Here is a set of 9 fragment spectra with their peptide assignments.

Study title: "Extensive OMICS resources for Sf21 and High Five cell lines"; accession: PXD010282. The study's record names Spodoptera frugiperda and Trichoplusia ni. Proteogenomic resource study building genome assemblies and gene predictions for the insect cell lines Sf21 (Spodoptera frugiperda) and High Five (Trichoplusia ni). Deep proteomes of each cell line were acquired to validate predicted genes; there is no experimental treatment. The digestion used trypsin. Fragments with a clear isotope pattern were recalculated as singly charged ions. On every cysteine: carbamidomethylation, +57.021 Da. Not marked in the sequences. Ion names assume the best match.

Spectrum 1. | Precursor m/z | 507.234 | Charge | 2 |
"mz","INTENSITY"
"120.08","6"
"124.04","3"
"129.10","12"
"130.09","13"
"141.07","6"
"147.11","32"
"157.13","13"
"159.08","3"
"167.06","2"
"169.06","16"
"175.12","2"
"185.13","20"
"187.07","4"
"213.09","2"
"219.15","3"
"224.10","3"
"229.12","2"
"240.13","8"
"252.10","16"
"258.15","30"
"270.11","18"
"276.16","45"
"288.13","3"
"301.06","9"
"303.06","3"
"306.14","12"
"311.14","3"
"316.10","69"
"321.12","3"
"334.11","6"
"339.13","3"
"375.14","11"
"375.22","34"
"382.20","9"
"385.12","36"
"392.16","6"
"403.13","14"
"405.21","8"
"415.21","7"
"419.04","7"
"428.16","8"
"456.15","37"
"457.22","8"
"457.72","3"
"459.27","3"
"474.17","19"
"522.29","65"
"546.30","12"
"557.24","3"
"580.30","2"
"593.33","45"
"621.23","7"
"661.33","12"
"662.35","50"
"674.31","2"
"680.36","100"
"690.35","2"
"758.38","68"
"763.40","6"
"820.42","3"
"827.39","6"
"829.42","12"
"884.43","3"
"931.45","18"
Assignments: 120.08 [immonium F] | 129.10 [y1-H2O+] | 130.09 [y1-NH3+] | 147.11 [y1+] | 159.08 [a2+] | 169.06 [b2-H2O+] | 187.07 [b2+] | 229.12 [VE internal] | 258.15 [y2-H2O+] | 270.11 [b3-CH4SO+] | 276.16 [y2+] | 288.13 [SAF-H2O internal] | 306.14 [SAF internal] | 316.10 [b3-H2O+] | 334.11 [b3+] | 375.22 [y3+] | 403.13 [b4-H2O+] | 474.17 [b5-H2O+] | 522.29 [y4+] | 593.33 [y5+] | 621.23 [b6-H2O+] | 662.35 [y6-H2O+] | 674.31 [b7-CH4SO+] | 680.36 [y6+] | 763.40 [y7-CH4SO+] | 820.42 [y8-CH4SO+] | 827.39 [y7+] | 884.43 [y8+]
Proposed peptide: EGM[Oxidation]SAFVEK
Match confidence: almost certain
Runners-up: none in contention
Modifications: oxidation on M3; Explained intensity: 63%; Backbone bonds with an ion: 8 of 8

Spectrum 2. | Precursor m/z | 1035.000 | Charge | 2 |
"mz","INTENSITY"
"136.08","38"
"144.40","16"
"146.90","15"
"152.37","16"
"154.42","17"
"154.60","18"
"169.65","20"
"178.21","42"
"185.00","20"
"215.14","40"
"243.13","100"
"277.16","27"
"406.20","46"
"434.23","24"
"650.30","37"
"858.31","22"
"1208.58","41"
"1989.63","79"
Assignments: 136.08 [immonium Y] | 215.14 [a2+] | 243.13 [b2+] | 277.16 [LY internal] | 406.20 [b3+] | 434.23 [y4+] | 650.30 [y6+] | 1208.58 [y11+]
Proposed peptide: ELYIENVDKDTVSEDATK
Match confidence: highly likely
Runners-up: none in contention
Modifications: none; Explained intensity: 57%; Backbone bonds with an ion: 5 of 17

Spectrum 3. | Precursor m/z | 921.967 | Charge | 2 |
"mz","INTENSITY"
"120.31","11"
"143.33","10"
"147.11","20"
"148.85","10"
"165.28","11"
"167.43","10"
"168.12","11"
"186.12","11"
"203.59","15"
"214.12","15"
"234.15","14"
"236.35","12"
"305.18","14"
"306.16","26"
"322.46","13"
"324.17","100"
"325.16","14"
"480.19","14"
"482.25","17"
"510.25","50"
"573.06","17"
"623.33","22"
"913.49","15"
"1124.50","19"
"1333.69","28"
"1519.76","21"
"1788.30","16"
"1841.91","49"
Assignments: 147.11 [y1+] | 234.15 [y2+] | 305.18 [y3+] | 306.16 [b3-H2O+] | 324.17 [b3+] | 510.25 [b4+] | 623.33 [b5+] | 1124.50 [b10+] | 1333.69 [y13+] | 1519.76 [y14+]
Proposed peptide: SVHWIVDDDGITTVASK
Match confidence: highly likely
Runners-up: none in contention
Modifications: none; Explained intensity: 54%; Backbone bonds with an ion: 7 of 16

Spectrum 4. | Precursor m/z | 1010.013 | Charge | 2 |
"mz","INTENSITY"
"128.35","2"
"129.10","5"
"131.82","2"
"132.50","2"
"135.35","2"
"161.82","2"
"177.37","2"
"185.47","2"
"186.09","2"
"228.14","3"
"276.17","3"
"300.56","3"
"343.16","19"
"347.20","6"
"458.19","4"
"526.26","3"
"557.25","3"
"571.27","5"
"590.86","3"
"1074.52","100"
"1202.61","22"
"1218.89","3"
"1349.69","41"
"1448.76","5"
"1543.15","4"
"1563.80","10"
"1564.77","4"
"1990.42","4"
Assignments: 228.14 [b2+] | 276.17 [FK internal] | 343.16 [b3+] | 347.20 [y3+] | 458.19 [NDID internal] | 571.27 [b5+] | 1074.52 [y9+] | 1202.61 [y10+] | 1349.69 [y11+] | 1448.76 [y12+] | 1563.80 [y13+]
Proposed peptide: LNDIDVFKPESLWDTAR
Match confidence: almost certain
Runners-up: none in contention
Modifications: none; Explained intensity: 81%; Backbone bonds with an ion: 8 of 16

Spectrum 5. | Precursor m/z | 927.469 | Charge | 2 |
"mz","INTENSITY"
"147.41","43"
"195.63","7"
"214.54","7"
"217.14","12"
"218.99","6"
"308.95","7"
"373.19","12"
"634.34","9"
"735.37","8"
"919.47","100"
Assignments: 217.14 [a2+] | 373.19 [b3+] | 634.34 [y6+] | 735.37 [y7+] | 919.47 [y9+]
Proposed peptide: MLQYTQAVPSTSTEGIK
Match confidence: highly likely
Runners-up: none in contention
Modifications: none; Explained intensity: 67%; Backbone bonds with an ion: 4 of 16

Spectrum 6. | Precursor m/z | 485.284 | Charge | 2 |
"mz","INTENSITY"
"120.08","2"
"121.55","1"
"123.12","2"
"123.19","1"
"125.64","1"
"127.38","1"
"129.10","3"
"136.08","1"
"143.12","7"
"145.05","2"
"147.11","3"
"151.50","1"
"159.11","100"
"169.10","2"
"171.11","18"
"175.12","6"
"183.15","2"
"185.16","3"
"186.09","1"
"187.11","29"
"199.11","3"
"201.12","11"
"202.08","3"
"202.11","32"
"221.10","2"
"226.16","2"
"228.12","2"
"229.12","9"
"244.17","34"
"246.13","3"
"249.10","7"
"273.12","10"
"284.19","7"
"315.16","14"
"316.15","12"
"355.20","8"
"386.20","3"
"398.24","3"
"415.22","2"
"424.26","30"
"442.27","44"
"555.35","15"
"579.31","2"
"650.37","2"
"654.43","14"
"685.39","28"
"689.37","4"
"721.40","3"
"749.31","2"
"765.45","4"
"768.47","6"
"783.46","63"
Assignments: 129.10 [y1-H2O+] | 147.11 [y1+] | 159.11 [a2+] | 169.10 [b2-H2O+] | 171.11 [PT-CO internal] | 187.11 [b2+] | 199.11 [PT internal] | 201.12 [VE-CO internal] | 226.16 [y2-H2O+] | 229.12 [VE internal] | 244.17 [y2+] | 316.15 [b3+] | 415.22 [b4+] | 424.26 [y4-H2O+] | 442.27 [y4+] | 555.35 [y5+] | 654.43 [y6+] | 765.45 [y7-H2O+] | 783.46 [y7+]
Proposed peptide: SVEVIPTPK
Match confidence: almost certain
Runners-up: none in contention
Modifications: none; Explained intensity: 70%; Backbone bonds with an ion: 6 of 8

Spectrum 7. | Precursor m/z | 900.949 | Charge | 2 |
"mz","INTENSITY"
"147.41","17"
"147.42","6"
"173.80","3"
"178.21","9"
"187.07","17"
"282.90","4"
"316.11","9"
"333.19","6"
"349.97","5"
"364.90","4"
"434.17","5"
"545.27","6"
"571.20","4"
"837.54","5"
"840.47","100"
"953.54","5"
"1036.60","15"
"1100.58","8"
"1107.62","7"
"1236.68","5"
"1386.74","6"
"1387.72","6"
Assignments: 187.07 [b2+] | 316.11 [b3+] | 434.17 [SQAM[Oxidation] internal] | 840.47 [y8+] | 953.54 [y9+] | 1036.60 [y10-CH4SO+] | 1100.58 [y10+] | 1386.74 [y13+]
Proposed peptide: GEEVSQAM[Oxidation]IPVQAQAAR
Match confidence: highly likely
Runners-up: none in contention
Modifications: oxidation on M8; Explained intensity: 65%; Backbone bonds with an ion: 6 of 16

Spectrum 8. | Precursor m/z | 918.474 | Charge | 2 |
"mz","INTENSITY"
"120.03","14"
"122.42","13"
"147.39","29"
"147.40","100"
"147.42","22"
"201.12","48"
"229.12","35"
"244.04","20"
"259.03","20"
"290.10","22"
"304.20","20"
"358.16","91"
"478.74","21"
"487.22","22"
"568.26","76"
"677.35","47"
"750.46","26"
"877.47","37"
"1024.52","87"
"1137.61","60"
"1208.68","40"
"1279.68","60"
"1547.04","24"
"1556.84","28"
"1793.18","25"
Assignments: 201.12 [a2+] | 229.12 [b2+] | 290.10 [SSD internal] | 358.16 [b3+] | 677.35 [y6+] | 877.47 [y8+] | 1024.52 [y9+] | 1137.61 [y10+] | 1279.68 [y12+]
Proposed peptide: DLEAQAAIFTVSSDLQK
Match confidence: highly likely
Runners-up: none in contention
Modifications: none; Explained intensity: 49%; Backbone bonds with an ion: 7 of 16

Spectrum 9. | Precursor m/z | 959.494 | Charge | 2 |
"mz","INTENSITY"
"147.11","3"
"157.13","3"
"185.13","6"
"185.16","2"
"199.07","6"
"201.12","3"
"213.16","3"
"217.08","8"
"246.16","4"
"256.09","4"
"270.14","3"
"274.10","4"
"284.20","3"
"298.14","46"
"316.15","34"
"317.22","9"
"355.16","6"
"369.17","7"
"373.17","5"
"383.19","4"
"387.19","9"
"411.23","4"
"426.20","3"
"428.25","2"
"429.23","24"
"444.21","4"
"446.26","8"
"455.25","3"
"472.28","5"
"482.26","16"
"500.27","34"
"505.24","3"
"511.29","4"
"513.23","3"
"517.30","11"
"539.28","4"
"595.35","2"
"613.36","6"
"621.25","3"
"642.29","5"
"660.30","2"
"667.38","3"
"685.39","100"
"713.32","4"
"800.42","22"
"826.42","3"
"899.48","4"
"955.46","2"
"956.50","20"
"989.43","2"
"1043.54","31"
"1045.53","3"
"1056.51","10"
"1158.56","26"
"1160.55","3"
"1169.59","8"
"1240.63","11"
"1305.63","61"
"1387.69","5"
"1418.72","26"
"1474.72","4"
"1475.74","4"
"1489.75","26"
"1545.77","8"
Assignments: 147.11 [y1+] | 157.13 [IA-CO internal] | 185.13 [IA internal] | 185.16 [VI-CO internal] | 199.07 [b2-H2O+] | 201.12 [TV internal] | 213.16 [VI internal] | 217.08 [b2+] | 284.20 [VIA internal] | 298.14 [b3-H2O+] | 316.15 [b3+] | 317.22 [y3+] | 355.16 [DPAA internal] | 383.19 [VDPA internal] | 411.23 [b4-H2O+] | 426.20 [PAAEG internal] | 428.25 [y4-H2O+] | 429.23 [b4+] | 446.26 [y4+] | 472.28 [a5+] | 482.26 [b5-H2O+] | 500.27 [b5+] | 517.30 [y5+] | 539.28 [PAAEGL internal] | 595.35 [b6-H2O+] | 613.36 [b6+] | 667.38 [y7-H2O+] | 685.39 [y7+] | 800.42 [y8+] | 899.48 [y9+] | 956.50 [y10+] | 1043.54 [y11+] | 1158.56 [y12+] | 1305.63 [y13+] | 1418.72 [y14+] | 1489.75 [y15+]
Proposed peptide: DTVIAIFDSGVDPAAEGLK
Match confidence: almost certain
Runners-up: none in contention
Modifications: none; Explained intensity: 82%; Backbone bonds with an ion: 15 of 18